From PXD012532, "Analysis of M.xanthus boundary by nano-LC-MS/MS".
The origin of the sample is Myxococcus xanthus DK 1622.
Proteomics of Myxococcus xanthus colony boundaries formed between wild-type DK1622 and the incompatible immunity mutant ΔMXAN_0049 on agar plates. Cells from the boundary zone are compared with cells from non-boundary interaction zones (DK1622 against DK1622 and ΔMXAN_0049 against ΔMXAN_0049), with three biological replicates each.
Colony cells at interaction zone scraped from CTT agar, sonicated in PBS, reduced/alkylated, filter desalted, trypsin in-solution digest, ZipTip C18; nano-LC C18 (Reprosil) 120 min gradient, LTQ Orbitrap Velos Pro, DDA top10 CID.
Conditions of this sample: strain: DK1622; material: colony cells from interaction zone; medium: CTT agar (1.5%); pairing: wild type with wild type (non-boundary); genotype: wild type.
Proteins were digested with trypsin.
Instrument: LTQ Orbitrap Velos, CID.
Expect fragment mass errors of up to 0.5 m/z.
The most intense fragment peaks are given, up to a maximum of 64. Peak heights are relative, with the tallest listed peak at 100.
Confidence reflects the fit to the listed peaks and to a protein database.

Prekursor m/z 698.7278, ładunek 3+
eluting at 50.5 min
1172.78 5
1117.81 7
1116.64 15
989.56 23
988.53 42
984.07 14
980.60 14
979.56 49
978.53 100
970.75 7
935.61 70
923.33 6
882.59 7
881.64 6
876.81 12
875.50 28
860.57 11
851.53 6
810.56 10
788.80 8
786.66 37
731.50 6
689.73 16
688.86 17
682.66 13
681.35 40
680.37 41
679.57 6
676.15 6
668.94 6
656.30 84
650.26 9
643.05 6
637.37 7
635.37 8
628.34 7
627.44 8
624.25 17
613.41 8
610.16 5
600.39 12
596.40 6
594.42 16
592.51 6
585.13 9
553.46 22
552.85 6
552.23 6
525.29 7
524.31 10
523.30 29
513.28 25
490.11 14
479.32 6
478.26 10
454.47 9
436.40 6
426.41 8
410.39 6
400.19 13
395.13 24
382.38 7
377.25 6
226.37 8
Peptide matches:
  KPPTVPPAAEKPALPAEQPR: 99%
Molecular formula: C95H156N26O27
Precursor mass error: -0.8 ppm
Bonds covered: 7 of 19
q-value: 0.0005
Taxon: Myxococcus xanthus
Identified fragments:
- y9, 978.53
- y19+++, 656.30
- y9 isotope, 979.56
- b10, 988.53
- y6-NH3 or y13-H2O++, 680.37
- y15++, 786.66
- b5, 523.30
- b10 isotope, 989.56
- b11, 1116.64
- y3, 400.19
- y5, 600.39
- b5 isotope, 524.31
- y7, 810.56
- b11 isotope, 1117.81
- b13++, 643.05